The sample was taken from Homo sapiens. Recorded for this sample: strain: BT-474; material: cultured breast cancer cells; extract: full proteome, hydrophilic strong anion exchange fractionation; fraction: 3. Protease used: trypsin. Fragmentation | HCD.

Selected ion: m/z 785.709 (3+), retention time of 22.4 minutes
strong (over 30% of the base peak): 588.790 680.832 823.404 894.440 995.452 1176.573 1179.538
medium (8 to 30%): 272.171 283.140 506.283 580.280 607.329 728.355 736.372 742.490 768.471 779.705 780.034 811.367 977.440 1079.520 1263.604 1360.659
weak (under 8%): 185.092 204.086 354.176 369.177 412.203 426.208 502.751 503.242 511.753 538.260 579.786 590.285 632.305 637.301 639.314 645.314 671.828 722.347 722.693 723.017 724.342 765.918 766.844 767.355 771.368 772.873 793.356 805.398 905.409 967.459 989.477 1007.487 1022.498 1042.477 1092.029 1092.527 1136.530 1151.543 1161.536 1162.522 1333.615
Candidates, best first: {"[Carbamyl]-EPRPNSSPSPSPGQASETPHPR": "99%"}
Modified residues: carbamylation on the N-terminus | Formula: C97H151N33O36 | Share of listed intensity explained: 86% | Backbone bonds with an ion: 16 of 21 | Protein match: Sulfotransferase 2B1 (SULT2B1, O00204) | Taxon: Homo sapiens
Fragment assignments: 272.171 y2, 506.283 y4, 607.329 y5, 736.372 y6, 823.404 y7, 412.203 y7²⁺, 894.440 y8, 1022.498 y9, 511.753 y9²⁺, 1079.520 y10, 1176.573 y11, 588.790 y11²⁺, 1263.604 y12, 632.305 y12²⁺, 1360.659 y13, 680.832 y13²⁺, 772.873 y15²⁺, 1092.029 y21²⁺, 728.355 y21³⁺, 426.208 b3, 637.301 b5, 724.342 b6, 811.367 b7, 995.452 b9, 1179.538 b11, 1333.615 b13, 1042.477 b20²⁺, 805.398 y7-H2O, 502.751 y9-H2O²⁺, 503.242 y9-NH3²⁺, 579.786 y11-H2O²⁺, 580.280 y11-NH3²⁺, 671.828 y13-H2O²⁺, 793.356 b7-H2O, 977.440 b9-H2O, 967.459 a9, 1151.543 a11, 779.705 precursor-H2O³⁺, 780.034 precursor-NH3³⁺, 185.092 int. SP, 283.140 int. PGQ, 354.176 int. PGQA, 369.177 int. SPSP, 538.260 int. PSPGQA, 1092.527 y21²⁺ isotope